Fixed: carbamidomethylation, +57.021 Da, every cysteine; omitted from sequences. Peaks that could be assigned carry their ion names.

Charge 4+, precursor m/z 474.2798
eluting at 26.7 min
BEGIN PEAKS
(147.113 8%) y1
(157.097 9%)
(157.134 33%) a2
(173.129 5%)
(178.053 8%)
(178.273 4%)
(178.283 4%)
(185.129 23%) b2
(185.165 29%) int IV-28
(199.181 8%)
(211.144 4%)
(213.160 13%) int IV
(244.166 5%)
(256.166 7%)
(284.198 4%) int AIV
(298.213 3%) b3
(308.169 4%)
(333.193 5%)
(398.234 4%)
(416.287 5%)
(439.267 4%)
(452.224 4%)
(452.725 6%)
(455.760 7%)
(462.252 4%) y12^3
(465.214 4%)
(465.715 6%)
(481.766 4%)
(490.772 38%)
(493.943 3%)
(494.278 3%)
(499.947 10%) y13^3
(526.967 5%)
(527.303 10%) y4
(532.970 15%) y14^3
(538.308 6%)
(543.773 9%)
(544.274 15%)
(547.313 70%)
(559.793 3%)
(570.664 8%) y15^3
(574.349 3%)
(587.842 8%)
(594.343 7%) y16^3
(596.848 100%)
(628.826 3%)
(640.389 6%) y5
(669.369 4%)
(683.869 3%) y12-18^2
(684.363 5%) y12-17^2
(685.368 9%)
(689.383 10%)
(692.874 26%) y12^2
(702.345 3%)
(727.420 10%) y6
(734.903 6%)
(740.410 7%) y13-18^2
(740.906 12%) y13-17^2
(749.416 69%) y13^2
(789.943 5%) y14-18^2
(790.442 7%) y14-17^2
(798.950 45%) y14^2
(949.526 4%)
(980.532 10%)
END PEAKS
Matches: {"IAIVLGRTQNTSLSRHK": "almost certain"}
Mods: none; Elemental formula: C81H144N28O24; Calculated mass: 1893.0908 Da; Precursor error: -0.4 ppm; Cleavages seen: 9 of 16; Measured neutral mass: 1893.090 Da

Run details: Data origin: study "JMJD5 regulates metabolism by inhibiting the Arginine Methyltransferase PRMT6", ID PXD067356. The study covers Homo sapiens and Mus musculus. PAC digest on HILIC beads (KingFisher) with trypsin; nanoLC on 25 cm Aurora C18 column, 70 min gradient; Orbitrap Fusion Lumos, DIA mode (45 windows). Sample details: genotype: JMJD5 wild type. Enzyme used for proteolysis: trypsin. Fragmentation by HCD; spectra measured on Orbitrap Fusion Lumos.